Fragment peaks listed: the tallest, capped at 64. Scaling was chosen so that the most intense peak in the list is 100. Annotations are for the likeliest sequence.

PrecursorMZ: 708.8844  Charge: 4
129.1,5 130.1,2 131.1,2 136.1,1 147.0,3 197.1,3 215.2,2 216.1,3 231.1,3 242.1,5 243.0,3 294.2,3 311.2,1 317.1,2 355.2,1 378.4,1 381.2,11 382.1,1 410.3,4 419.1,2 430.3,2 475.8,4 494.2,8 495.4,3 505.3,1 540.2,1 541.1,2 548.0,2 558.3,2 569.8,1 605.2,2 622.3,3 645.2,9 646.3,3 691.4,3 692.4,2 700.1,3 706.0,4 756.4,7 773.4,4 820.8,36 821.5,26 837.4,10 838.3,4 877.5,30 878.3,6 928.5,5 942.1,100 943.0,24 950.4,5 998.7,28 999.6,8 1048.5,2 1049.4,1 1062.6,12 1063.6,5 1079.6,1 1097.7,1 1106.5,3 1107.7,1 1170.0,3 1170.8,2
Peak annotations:
147.0,y(1) +K
294.2,y(2) +M(ox)
381.2,y(3) +S
494.2,y(4) +L
622.3,y(5) +Q
837.4,y(7) +QS
950.4,y(8) +L
475.8,y(8)++
231.1,b(2) +TE
700.1,b(12)++
756.4,b(13)++ +L
820.8,b(14)++ +E
877.5,b(15)++ +I
942.1,b(16)++ +E
998.7,b(17)++ +L
1062.6,b(18)++ +Q
1170.0,b(20)++ +SQ
129.1,y(1)-H2O
605.2,y(5)-NH3
382.1,y(3) isotope
838.3,y(7) isotope
Candidates, best first:
1) TEITELRRTLQGLEIELQSQLSM(ox)K	99%
Elemental formula: C120H210N34O42S; Monoisotopic mass: 2831.5063 Da; Mass error: +0.8 ppm; Bond coverage: 13 of 23; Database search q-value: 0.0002; Source protein: Keratin, type I cytoskeletal 13 (Krt13, P08730); Taxon: Mus musculus; Order not fixed by the main ion series: T1-E2, I3-G12

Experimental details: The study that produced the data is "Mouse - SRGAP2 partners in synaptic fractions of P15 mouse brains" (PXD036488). Sample organism: Mus musculus. Enzymatic digestion was performed using trypsin. Setup: Orbitrap Fusion, HCD. Fragment tolerance: 0.5 m/z.